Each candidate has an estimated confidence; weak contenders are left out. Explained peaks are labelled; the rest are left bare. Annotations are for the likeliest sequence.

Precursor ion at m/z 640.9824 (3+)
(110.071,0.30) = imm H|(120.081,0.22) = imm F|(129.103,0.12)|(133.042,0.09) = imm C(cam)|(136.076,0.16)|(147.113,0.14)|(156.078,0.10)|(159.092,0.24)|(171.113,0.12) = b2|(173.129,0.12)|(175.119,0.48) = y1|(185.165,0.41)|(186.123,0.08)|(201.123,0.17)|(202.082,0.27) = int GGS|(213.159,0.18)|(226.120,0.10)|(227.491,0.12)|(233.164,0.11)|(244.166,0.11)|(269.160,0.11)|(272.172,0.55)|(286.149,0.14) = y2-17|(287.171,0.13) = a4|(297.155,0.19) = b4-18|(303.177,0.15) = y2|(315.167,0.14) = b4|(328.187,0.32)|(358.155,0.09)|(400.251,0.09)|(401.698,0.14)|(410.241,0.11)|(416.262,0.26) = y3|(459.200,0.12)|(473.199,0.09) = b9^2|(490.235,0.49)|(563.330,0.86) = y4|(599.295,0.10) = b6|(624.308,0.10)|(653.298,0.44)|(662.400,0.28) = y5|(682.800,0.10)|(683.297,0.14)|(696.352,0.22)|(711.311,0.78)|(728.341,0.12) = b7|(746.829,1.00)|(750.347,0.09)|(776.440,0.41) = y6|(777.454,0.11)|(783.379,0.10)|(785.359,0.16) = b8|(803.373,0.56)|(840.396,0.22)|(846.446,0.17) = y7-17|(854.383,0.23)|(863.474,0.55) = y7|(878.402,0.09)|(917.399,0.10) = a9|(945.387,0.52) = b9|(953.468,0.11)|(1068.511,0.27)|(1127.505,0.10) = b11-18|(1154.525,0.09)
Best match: LGGSHFEGC(cam)ISNVFIQR (confidence 99%)
Mods: carbamidomethylation on C9
Molecular formula: C84H129N25O25S
Precursor error: -3.0 ppm
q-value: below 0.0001
Protein match: Laminin subunit alpha-3 (LAMA3, A0AAA9RWY8)
Observed mass: 1919.925 Da

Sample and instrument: Organism(s): Bos taurus. Sample details: strain: Holstein; material: rumen epithelium. The peptides result from digestion with trypsin. The instrument in this experiment was Q Exactive HF; ions were fragmented by HCD.